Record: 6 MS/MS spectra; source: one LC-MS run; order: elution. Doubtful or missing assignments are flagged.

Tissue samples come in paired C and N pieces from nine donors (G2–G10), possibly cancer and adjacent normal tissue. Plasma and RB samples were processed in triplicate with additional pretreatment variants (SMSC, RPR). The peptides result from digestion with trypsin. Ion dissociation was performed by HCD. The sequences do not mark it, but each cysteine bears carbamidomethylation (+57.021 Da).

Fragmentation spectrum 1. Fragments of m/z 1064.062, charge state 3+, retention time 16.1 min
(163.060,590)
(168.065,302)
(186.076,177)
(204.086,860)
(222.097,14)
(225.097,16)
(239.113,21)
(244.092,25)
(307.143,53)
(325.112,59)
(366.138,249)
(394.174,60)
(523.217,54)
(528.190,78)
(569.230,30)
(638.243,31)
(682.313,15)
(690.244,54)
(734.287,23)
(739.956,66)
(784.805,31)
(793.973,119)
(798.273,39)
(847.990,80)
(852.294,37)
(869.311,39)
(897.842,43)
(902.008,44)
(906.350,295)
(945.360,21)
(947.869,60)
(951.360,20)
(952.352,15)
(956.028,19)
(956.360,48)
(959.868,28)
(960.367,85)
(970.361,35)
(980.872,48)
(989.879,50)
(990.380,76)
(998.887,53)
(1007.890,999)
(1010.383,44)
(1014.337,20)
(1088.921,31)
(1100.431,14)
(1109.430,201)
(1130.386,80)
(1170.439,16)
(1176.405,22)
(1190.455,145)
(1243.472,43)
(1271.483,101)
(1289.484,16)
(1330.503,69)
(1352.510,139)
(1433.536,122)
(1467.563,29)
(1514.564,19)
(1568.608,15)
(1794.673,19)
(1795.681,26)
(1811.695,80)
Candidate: N[Glycan:HexNAc2Hex6]ETHSICTACDESCK (prob. 90%)
Modified residues: an N-glycan of composition HexNAc2Hex6 on N1 | Chemical formula: C120H196N24O70S3 | Observed mass: 3189.164 Da
Explained peaks: 307.143 y2, 394.174 y3, 523.217 y4, 638.243 y5, 798.273 y6, 869.311 y7, 970.361 y8, 1130.386 y9, 1243.472 y10, 1330.503 y11, 1467.563 y12, 734.287 y12(2+), 1568.608 y13, 784.805 y13(2+), 244.092 b2, 569.230 b5, 682.313 b6, 1289.484 b11, 952.352 y8-H2O, 1271.483 b11-H2O, 168.065 ox HexNAc-2H2O, 186.076 ox HexNAc-H2O, 204.086 ox HexNAc, 366.138 ox HexHexNAc, 528.190 ox Hex2HexNAc, 739.956 Y2(3+), 793.973 Y3(3+), 847.990 Y4(3+), 902.008 Y5(3+), 906.350 Y0(2+), 1007.890 Y1(2+), 1109.430 Y2(2+), 1190.455 Y3(2+), 1352.510 Y5(2+), 1811.695 Y0, 225.097 internal-HS, 239.113 internal-TH

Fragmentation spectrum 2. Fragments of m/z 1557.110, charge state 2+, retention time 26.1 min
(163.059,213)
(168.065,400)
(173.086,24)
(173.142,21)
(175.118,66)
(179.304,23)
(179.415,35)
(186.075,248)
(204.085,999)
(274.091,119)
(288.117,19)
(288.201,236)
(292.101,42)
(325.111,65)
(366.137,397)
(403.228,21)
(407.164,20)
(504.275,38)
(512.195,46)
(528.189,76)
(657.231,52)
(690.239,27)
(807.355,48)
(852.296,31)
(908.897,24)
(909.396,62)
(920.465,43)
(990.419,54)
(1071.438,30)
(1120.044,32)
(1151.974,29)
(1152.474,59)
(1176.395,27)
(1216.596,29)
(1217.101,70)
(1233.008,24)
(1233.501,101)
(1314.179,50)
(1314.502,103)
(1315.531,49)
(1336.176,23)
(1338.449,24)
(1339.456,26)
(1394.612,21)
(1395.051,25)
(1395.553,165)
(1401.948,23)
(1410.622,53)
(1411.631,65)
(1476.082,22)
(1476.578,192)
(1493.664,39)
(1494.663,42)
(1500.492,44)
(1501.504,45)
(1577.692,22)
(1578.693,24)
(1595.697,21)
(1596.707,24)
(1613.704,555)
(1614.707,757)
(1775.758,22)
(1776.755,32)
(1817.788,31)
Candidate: MSVCTDNVTDLR plus an N-glycan near 1703 Da; its composition is open (prob. 90%)
Observed mass: 3112.205 Da
Explained peaks: 175.118 y1, 288.201 y2, 403.228 y3, 504.275 y4, 990.419 b9-H2O, 168.065 ox HexNAc-2H2O, 186.075 ox HexNAc-H2O, 204.085 ox HexNAc, 366.137 ox HexHexNAc, 528.189 ox Hex2HexNAc, 807.355 Y1(2+), 908.897 Y2(2+), 1151.974 Y5(2+), 1410.622 Y0, 1613.704 Y1, 1152.474 Y5(2+) iso1, 1411.631 Y0 iso1, 1614.707 Y1 iso1

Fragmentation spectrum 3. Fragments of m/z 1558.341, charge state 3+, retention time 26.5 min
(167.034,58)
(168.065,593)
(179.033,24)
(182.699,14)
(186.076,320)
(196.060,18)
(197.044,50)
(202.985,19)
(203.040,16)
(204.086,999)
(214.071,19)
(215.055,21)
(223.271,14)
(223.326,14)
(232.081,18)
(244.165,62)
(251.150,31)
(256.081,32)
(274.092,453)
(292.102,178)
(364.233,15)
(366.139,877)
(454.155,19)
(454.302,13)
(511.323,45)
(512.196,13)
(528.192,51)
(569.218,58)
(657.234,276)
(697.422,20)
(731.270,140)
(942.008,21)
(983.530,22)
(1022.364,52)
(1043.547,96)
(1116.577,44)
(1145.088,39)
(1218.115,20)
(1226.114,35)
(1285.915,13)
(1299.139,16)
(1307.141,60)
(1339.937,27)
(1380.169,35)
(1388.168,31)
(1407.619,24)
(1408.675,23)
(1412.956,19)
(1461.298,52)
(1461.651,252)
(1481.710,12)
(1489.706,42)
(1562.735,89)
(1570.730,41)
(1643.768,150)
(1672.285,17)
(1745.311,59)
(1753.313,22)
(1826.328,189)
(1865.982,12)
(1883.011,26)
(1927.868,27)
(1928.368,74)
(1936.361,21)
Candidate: LHINHNN[Glycan:HexNAc6Hex7Fuc1NeuAc1]LTESVGPLPK (prob. 90%)
Modified residues: an N-glycan of composition HexNAc6Hex7Fuc1NeuAc1 on N7 | Chemical formula: C190H310N32O102 | Observed mass: 4672.001 Da
Explained peaks: 244.165 y2, 454.302 y4, 511.323 y5, 697.422 y7, 251.150 b2, 364.233 b3, 168.065 ox HexNAc-2H2O, 186.076 ox HexNAc-H2O, 204.086 ox HexNAc, 274.092 ox NeuAc-H2O, 292.102 ox NeuAc, 366.139 ox HexHexNAc, 512.196 ox HexHexNAcFuc, 528.192 ox Hex2HexNAc, 657.234 ox HexHexNAcNeuAc, 942.008 Y0(2+), 1043.547 Y1(2+), 1116.577 Y1+Fuc(2+), 1145.088 Y2(2+), 1218.115 Y2+Fuc(2+), 1226.114 Y3(2+), 1307.141 Y4(2+), 1388.168 Y5(2+), 1883.011 Y0

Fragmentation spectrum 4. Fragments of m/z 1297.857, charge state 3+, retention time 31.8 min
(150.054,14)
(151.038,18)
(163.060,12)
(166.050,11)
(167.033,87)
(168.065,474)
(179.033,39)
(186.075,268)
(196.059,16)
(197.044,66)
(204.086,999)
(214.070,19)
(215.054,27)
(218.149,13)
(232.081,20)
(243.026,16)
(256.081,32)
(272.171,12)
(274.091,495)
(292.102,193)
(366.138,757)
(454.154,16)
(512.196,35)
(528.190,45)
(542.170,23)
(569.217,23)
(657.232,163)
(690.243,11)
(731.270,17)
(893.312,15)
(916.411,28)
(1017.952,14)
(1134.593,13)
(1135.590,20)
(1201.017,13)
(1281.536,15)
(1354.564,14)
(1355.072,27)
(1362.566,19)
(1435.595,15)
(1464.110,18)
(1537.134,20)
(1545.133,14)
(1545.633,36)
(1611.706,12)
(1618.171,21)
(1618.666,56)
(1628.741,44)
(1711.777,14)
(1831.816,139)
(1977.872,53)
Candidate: none found
Observed mass: 3890.549 Da

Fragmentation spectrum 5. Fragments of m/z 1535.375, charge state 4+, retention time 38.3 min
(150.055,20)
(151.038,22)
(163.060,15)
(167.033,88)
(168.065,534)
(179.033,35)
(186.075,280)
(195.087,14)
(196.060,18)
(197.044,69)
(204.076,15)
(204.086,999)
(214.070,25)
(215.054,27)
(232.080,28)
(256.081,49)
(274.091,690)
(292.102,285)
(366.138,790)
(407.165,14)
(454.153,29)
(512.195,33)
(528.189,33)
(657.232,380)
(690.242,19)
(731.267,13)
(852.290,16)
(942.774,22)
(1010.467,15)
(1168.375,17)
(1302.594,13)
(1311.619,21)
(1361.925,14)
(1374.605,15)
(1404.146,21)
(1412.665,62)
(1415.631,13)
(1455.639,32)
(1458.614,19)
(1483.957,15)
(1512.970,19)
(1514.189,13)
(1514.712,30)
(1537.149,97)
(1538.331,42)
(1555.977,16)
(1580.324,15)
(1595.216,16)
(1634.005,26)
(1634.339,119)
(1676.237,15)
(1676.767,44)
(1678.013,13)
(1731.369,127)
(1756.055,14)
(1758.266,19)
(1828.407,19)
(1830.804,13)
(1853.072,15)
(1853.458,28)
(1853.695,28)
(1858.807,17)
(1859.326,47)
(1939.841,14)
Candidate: none found
Observed mass: 6137.471 Da

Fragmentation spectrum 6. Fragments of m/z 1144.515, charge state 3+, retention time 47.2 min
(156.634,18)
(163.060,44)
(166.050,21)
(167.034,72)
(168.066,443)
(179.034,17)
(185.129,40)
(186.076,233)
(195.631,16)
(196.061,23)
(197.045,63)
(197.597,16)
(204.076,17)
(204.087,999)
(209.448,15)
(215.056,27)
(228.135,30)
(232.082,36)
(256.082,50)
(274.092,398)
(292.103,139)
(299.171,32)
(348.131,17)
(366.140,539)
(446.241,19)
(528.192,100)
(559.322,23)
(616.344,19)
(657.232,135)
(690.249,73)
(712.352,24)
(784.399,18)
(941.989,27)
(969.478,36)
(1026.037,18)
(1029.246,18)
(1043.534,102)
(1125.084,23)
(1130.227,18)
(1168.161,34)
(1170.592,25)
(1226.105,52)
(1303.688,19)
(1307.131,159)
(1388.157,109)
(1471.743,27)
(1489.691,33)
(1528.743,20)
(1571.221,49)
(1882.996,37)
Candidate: IAVQFGPGFSWIAN[Glycan:HexNAc3Hex4NeuAc1]FTK (prob. 90%)
Modified residues: an N-glycan of composition HexNAc3Hex4NeuAc1 on N14 | Chemical formula: C151H227N25O65 | Observed mass: 3430.523 Da
Explained peaks: 1170.592 y10, 1471.743 y13, 185.129 b2, 559.322 b5, 616.344 b6, 1303.688 b12, 168.066 ox HexNAc-2H2O, 186.076 ox HexNAc-H2O, 204.087 ox HexNAc, 274.092 ox NeuAc-H2O, 292.103 ox NeuAc, 366.140 ox HexHexNAc, 528.192 ox Hex2HexNAc, 657.232 ox HexHexNAcNeuAc, 941.989 Y0(2+), 1043.534 Y1(2+), 1226.105 Y3(2+), 1307.131 Y4(2+), 1388.157 Y5(2+), 1882.996 Y0, 228.135 internal-VQ, 299.171 internal-AVQ, 446.241 internal-AVQF